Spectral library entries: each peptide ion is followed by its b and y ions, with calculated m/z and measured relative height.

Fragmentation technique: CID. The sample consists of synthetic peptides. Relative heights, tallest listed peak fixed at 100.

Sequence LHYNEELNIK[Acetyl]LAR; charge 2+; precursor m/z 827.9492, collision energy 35
246.156	6	y2
251.150	22	b2
359.240	12	y3
414.214	26	b3
499.803	1	y8^2+
507.238	1	b8^2+
528.257	7	b4
529.346	38	y4
563.780	2	b9^2+
621.346	3	y10^2+
642.430	13	y5
648.833	5	b10^2+
657.299	14	b5
702.878	6	y11^2+
705.375	2	b11^2+
740.893	4	b12^2+
756.473	29	y6
771.407	53	y12^2+
786.342	21	b6
869.557	28	y7
899.426	21	b7
998.599	32	y8
1013.469	7	b8
1126.553	25	b9
1127.642	29	y9
1241.685	47	y10
1296.658	17	b10
1404.748	100	y11
1409.742	10	b11
1480.779	9	b12

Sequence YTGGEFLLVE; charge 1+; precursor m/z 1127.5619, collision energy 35
473.297	2	y4
508.204	2	b5
620.365	3	y5
655.272	5	b6
768.356	17	b7
863.451	66	y8
881.440	49	b8
980.509	100	b9

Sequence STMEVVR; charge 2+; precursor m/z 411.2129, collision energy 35
175.119	6	y1
189.087	27	b2
274.187	10	y2
317.173	43	y5^2+
320.127	3	b3
367.697	7	y6^2+
373.256	15	y3
449.170	7	b4
502.298	37	y4
548.238	6	b5
633.339	100	y5
647.307	5	b6

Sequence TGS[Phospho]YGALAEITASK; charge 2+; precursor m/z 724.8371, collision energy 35
234.145	8	y2
305.182	18	y3
326.075	4	b3
406.230	44	y4
519.314	98	y5
546.160	2	b5
562.303	3	y11^2+
617.197	1	b6
645.802	3	y12^2+
648.356	59	y6
674.313	4	y13^2+
719.393	7	y7
832.477	100	y8
903.515	33	y9
930.360	3	b9
960.536	71	y10
1043.444	4	b10
1123.599	16	y11
1144.492	1	b11
1215.529	2	b12
1290.598	1	y12
1302.561	1	b13

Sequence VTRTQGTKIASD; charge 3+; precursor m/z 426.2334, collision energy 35
134.045	5	y1
201.123	4	b2
221.077	7	y2
293.669	7	b5^2+
317.674	1	y6^2+
322.180	1	b6^2+
346.185	2	y7^2+
357.224	2	b3
372.704	3	b7^2+
405.198	2	y4
410.214	5	y8^2+
458.272	2	b4
460.738	2	y9^2+
493.293	4	b9^2+
528.812	16	b10^2+
533.293	4	y5
538.788	43	y10^2+
572.328	22	b11^2+
586.331	7	b5
589.312	100	y11^2+
634.341	3	y6
643.352	1	b6
691.362	11	y7
744.400	3	b7

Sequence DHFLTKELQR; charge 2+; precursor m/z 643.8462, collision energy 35
253.093	15	b2
400.162	20	b3
416.262	6	y3
513.246	6	b4
517.803	13	y8^2+
545.304	10	y4
586.333	100	y9^2+
614.293	5	b5
673.399	11	y5
742.388	2	b6
774.447	26	y6
871.431	2	b7
887.531	30	y7
984.515	1	b8
1034.599	22	y8
1112.573	2	b9

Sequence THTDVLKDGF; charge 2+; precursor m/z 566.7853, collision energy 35
166.086	6	y1
223.108	2	y2
239.114	66	b2
277.632	4	b5^2+
334.174	1	b6^2+
338.135	6	y3
340.162	13	b3
397.208	1	y7^2+
398.222	2	b7^2+
447.732	5	y8^2+
455.188	10	b4
455.735	15	b8^2+
466.230	27	y4
484.246	36	b9^2+
516.261	22	y9^2+
554.257	15	b5
579.314	18	y5
667.341	23	b6
678.382	18	y6
793.409	27	y7
795.436	11	b7
894.457	100	y8
910.463	3	b8
967.484	4	b9

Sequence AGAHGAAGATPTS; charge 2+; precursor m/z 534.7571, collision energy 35
207.098	2	y2
268.632	5	b7^2+
304.150	52	y3
337.162	1	b4
405.198	19	y4
431.712	3	b11^2+
465.220	4	b6
482.236	34	b12^2+
593.279	2	b8
604.294	3	y7
664.316	29	b9
765.364	100	b10

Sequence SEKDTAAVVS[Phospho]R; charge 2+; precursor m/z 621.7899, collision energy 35
217.082	8	b2
281.129	3	b5^2+
306.149	2	y5^2+
341.668	5	y6^2+
342.117	29	y2
345.177	19	b3
352.167	5	b7^2+
392.192	9	y7^2+
441.186	31	y3
449.705	13	y8^2+
451.235	11	b9^2+
460.204	70	b4
513.753	100	y9^2+
534.734	21	b10^2+
540.254	56	y4
561.251	33	b5
578.274	9	y10^2+
611.291	30	y5
632.289	35	b6
682.328	30	y6
703.326	47	b7
783.376	46	y7
802.394	74	b8
898.403	66	y8
901.463	35	b9
1026.498	8	y9
1068.461	5	b10

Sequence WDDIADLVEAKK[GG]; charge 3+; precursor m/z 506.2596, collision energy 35
295.169	4	y4^2+
302.114	3	b2
344.703	23	y5^2+
389.251	9	y2
401.245	9	y6^2+
417.140	2	b3
458.759	4	y7^2+
460.288	31	y3
494.277	5	y8^2+
530.225	4	b4
550.819	4	y9^2+
589.330	100	y4
601.262	3	b5
608.333	24	y10^2+
628.812	2	b11^2+
665.846	11	y11^2+
688.399	19	y5
716.289	17	b6
801.483	2	y6
829.373	36	b7
928.441	5	b8
1057.484	1	b9

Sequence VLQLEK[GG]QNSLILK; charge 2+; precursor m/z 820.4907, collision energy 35
260.197	25	y2
341.218	32	b3
373.281	31	y3
408.253	1	y7^2+
454.302	15	b4
486.365	18	y4
529.322	11	y8^2+
573.397	30	y5
577.812	4	b9^2+
583.345	22	b5
593.843	4	y9^2+
634.354	7	b10^2+
650.385	18	y10^2+
687.440	62	y6
690.896	8	b11^2+
714.414	32	y11^2+
747.438	7	b12^2+
770.956	36	y12^2+
825.483	7	b6
953.541	24	b7
1057.636	100	y8
1067.584	12	b8
1154.616	9	b9
1186.679	83	y9
1267.700	27	b10
1299.763	72	y10
1380.785	49	b11
1427.822	8	y11
1493.869	25	b12

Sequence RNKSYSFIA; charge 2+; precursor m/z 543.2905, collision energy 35
203.139	7	y2
271.151	4	b2
368.690	2	b6^2+
399.246	22	b3
408.219	4	y7^2+
442.225	17	b7^2+
486.278	9	b4
498.767	100	b8^2+
649.342	15	b5
736.374	9	b6
815.430	15	y7
883.442	24	b7

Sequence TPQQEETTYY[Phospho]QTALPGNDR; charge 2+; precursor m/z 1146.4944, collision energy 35
455.225	1	b4
461.210	2	y4
558.263	100	y5
584.267	3	b5
671.347	28	y6
713.310	4	b6
742.384	10	y7
814.358	3	b7
843.432	9	y8
915.405	3	b8
971.490	6	y9
1047.444	3	y17^2+
1078.469	5	b9
1095.971	2	y18^2+
1214.520	15	y10
1321.498	3	b10
1377.583	8	y11
1449.557	3	b11
1478.631	7	y12
1550.605	2	b12
1579.679	6	y13
1621.642	8	b13
1708.721	2	y14
1734.726	24	b14
1837.764	1	y15

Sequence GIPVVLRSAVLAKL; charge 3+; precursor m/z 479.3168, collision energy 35
171.113	6	b2
368.247	6	b7^2+
411.763	12	b8^2+
429.282	6	y8^2+
444.318	19	y4
447.282	12	b9^2+
496.816	19	b10^2+
543.386	12	y5
553.358	6	b11^2+
584.892	6	y11^2+
588.877	6	b12^2+
633.419	100	y12^2+
652.924	37	b13^2+
689.961	12	y13^2+